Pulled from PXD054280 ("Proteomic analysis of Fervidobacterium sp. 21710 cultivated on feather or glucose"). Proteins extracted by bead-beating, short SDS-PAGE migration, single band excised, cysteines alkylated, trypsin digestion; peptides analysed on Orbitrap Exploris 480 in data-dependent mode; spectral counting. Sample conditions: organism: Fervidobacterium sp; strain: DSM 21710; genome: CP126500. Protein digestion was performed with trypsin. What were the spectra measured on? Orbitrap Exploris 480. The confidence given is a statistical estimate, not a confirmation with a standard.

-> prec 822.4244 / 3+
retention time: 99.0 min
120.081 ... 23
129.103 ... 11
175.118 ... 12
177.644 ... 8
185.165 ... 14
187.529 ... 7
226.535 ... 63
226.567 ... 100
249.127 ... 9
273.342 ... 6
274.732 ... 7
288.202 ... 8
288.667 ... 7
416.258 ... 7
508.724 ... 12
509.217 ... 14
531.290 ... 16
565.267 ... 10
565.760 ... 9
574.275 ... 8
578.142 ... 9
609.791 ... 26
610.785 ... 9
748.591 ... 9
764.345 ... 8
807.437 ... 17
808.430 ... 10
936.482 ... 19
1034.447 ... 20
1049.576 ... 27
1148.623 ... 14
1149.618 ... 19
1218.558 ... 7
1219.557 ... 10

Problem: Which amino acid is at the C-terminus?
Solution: That is arginine (R).

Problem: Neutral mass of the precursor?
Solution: 2464.251 Da. Working: subtract the proton mass 1.00728 from the m/z, then multiply by 3.

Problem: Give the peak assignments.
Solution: y1 (175.118), y2 (288.202), y3 (416.258), b10-H2O 2+ (508.724), b10-NH3 2+ (509.217), y4 (531.290), b11-H2O 2+ (565.267), b11-NH3 2+ (565.760), b11 2+ (574.275), b12 2+ (609.791), y6 (807.437), y14-H2O 2+ (808.430), y7 (936.482), b10 (1034.447), y8 (1049.576), y9 (1148.623), y9 M+1 (1149.618), b12 (1218.558), b12 M+1 (1219.557)

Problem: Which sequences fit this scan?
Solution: {"AM[Oxidation]LEKGDADSIAVVLEYLDQLR": "99%"}

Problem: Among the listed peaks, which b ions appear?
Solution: b10, b11 and b12.